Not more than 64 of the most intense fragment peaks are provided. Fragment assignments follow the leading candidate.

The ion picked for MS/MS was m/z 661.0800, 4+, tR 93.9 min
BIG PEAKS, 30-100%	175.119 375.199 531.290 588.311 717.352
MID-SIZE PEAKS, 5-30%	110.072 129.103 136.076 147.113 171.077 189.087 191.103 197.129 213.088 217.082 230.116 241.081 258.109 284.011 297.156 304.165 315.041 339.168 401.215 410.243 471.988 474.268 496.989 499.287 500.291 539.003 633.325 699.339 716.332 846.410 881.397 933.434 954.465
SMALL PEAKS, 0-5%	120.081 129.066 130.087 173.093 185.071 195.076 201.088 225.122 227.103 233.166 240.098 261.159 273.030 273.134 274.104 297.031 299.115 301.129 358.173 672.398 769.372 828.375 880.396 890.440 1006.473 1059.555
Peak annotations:
175.119 y1+ +R
304.165 y2+ +E
375.199 y3+ +A
474.268 y4+ +V
531.290 y5+ +G
588.311 y6+ +G
717.352 y7+ +E
933.434 y9+ +SE
258.109 b2+ +QE
699.339 y7-H2O+
240.098 b2-H2O+
241.081 b2-NH3+
954.465 b17-NH3++
230.116 a2+
358.173 a3+
171.077 internal TS-H2O
173.093 internal AE-CO
189.087 internal TS
201.088 internal AE
217.082 internal SE
Match: QEQEGVERDRLPAVTSEEGGVAER (confidence 0.90)
Theoretical neutral mass: 2640.2739 Da
Mass error: +6.4 ppm
Share of listed intensity explained: 51%
Bond coverage: 9 of 23
From protein: Nesprin-2 (SYNE2, Q8WXH0)
Residues: 4073-4096
Neutral mass: 2640.291 Da
Order not shown by the fragments: Q1-E2, Q3-T15, S16-E17

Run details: The sample was taken from Homo sapiens. Experimental condition: strain: HEK293T; material: cells; method: Q Exactive, data-dependent MS/MS. Proteolysis was carried out with trypsin. Peptide fragmentation: HCD.